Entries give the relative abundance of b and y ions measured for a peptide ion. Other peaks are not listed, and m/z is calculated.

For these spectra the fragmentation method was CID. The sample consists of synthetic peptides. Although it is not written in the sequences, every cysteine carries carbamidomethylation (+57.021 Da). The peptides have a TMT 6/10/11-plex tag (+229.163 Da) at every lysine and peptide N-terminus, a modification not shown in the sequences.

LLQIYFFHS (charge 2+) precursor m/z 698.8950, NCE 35
> 243.109 14 = y2
> 343.254 5 = b1
> 390.177 8 = y3
> 456.338 5 = b2
> 537.246 9 = y4
> 584.397 32 = b3
> 646.374 89 = b8(2+)
> 813.393 3 = y6
> 860.544 41 = b5
> 941.452 1 = y7
> 1007.613 60 = b6
> 1054.536 3 = y8
> 1154.681 100 = b7

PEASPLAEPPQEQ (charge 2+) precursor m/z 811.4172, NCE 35
> 598.283 92 = y5
> 614.335 6 = b4
> 727.326 9 = y6
> 798.363 3 = y7
> 824.472 5 = b6
> 895.509 13 = b7
> 1008.500 5 = y9
> 1024.551 100 = b8
> 1346.715 1 = b11
> 1475.758 2 = b12

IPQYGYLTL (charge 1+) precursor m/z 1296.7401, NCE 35
> 440.307 2 = b2
> 568.366 6 = b3
> 729.382 6 = y6
> 731.429 9 = b4
> 788.450 14 = b5
> 951.514 33 = b6
> 954.493 100 = y8
> 1064.598 43 = b7
> 1165.646 41 = b8

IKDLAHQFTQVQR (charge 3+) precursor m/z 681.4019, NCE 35
> 303.178 5 = y2
> 343.254 9 = b1
> 350.760 7 = b2(2+)
> 402.246 5 = y3
> 408.273 91 = b3(2+)
> 453.743 2 = y7(2+)
> 464.815 30 = b4(2+)
> 500.334 39 = b5(2+)
> 522.273 25 = y8(2+)
> 530.305 7 = y4
> 557.791 9 = y9(2+)
> 568.863 70 = b6(2+)
> 614.333 73 = y10(2+)
> 631.352 34 = y5
> 632.893 100 = b7(2+)
> 671.847 27 = y11(2+)
> 706.427 20 = b8(2+)
> 756.951 5 = b9(2+)
> 778.421 45 = y6
> 815.539 36 = b3
> 820.980 30 = b10(2+)
> 850.476 25 = y12(2+)
> 870.514 18 = b11(2+)
> 906.479 66 = y7
> 928.623 9 = b4
> 934.543 41 = b12(2+)
> 999.660 16 = b5
> 1043.538 18 = y8
> 1114.575 9 = y9
> 1136.719 2 = b6
> 1227.659 25 = y10

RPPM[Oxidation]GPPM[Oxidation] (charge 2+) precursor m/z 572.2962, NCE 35
> 166.053 6 = y1
> 263.106 16 = y2
> 360.159 33 = y3
> 364.210 6 = b4(2+)
> 386.271 100 = b1
> 392.720 9 = b5(2+)
> 417.180 20 = y4
> 441.247 15 = b6(2+)
> 483.324 7 = b2
> 489.773 53 = b7(2+)
> 580.377 1 = b3
> 661.268 2 = y6
> 727.412 13 = b4
> 758.321 85 = y7
> 784.434 19 = b5
> 881.486 3 = b6
> 978.539 14 = b7

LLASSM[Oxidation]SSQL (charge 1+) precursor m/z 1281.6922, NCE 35
> 456.338 19 = b2
> 527.375 31 = b3
> 614.407 26 = b4
> 668.292 1 = y6
> 701.440 26 = b5
> 755.324 2 = y7
> 826.361 4 = y8
> 848.475 22 = b6
> 935.507 26 = b7
> 939.445 11 = y9
> 1022.539 35 = b8
> 1150.598 100 = b9

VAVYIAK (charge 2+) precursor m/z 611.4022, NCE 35
> 329.239 40 = b1
> 376.276 29 = y1
> 400.276 57 = b2
> 447.313 50 = y2
> 499.344 64 = b3
> 560.397 43 = y3
> 662.407 47 = b4
> 723.460 100 = y4
> 775.492 36 = b5
> 822.529 44 = y5
> 846.529 19 = b6
> 893.566 90 = y6